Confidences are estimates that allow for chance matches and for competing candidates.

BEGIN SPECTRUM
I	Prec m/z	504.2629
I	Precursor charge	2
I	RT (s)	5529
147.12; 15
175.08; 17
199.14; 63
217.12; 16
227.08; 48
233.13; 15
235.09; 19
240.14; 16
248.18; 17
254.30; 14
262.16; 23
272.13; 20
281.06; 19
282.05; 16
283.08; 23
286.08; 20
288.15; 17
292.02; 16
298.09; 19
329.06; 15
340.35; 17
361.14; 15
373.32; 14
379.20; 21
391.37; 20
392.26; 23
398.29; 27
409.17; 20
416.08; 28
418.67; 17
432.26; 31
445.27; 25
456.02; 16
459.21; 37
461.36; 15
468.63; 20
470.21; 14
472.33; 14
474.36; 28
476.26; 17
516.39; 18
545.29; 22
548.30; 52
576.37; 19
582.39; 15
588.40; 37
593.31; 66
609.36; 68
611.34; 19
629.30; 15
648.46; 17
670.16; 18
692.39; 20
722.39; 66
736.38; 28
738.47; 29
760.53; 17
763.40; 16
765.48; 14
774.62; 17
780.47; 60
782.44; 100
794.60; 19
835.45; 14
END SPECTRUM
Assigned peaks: 147.12 y1, 248.18 y2, 379.20 y3, 593.31 y5, 722.39 y6, 835.45 y7, 286.08 b3, 516.39 b5, 629.30 b6, 760.53 b7, 611.34 b6-H2O
Best match: GDIETLMTK
Certainty: 0.99
Close rivals: none close
Modified residues: none
Bonds covered: 7 of 8
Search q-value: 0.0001
Protein: Xaa-Pro dipeptidase (CGC20_15515, A0A3S7X9C4)
Precursor neutral mass: 1006.511 Da
Residues whose order the peaks leave open: G1-D2

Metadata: Taxonomy: Leishmania donovani. Conditions of this sample: strain: HU3; material: promastigote cells; time: mid-logarithmic growth phase; medium: RPMI with 10% fetal bovine serum and hemin. The proteins had been digested by trypsin. What were the spectra measured on? LTQ Orbitrap Velos. Low-resolution MS/MS; allow 0.5 m/z on fragment masses.